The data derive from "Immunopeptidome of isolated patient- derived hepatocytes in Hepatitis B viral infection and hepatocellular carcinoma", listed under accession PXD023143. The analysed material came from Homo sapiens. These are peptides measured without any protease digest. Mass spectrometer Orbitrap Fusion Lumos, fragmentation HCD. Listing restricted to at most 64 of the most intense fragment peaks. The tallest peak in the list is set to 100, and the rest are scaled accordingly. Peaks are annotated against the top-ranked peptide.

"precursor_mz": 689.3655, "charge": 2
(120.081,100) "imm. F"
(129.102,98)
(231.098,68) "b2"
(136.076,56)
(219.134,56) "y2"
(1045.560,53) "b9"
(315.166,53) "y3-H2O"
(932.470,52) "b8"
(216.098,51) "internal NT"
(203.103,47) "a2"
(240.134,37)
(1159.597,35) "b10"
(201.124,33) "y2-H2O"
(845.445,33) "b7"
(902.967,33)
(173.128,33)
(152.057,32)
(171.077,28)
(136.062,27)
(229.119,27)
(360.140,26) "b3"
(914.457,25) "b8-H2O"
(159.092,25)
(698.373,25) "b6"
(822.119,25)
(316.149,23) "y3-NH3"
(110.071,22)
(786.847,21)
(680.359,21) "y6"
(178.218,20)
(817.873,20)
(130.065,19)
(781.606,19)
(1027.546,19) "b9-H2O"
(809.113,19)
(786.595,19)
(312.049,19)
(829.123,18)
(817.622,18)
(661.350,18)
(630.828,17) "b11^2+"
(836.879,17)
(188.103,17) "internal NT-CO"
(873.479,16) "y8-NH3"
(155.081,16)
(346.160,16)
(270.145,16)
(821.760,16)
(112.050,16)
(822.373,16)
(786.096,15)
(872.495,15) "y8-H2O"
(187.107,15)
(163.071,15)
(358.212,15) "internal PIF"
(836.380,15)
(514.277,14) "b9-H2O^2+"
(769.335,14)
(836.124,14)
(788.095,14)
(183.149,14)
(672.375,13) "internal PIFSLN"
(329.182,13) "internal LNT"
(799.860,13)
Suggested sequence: TEEKPIFSLNTV - confident
Mods: none
Chemical formula: C62H100N14O21
Theoretical neutral mass: 1376.7187 Da
Mass error: -1.7 ppm
Share of listed intensity explained: 48%
Species: Homo sapiens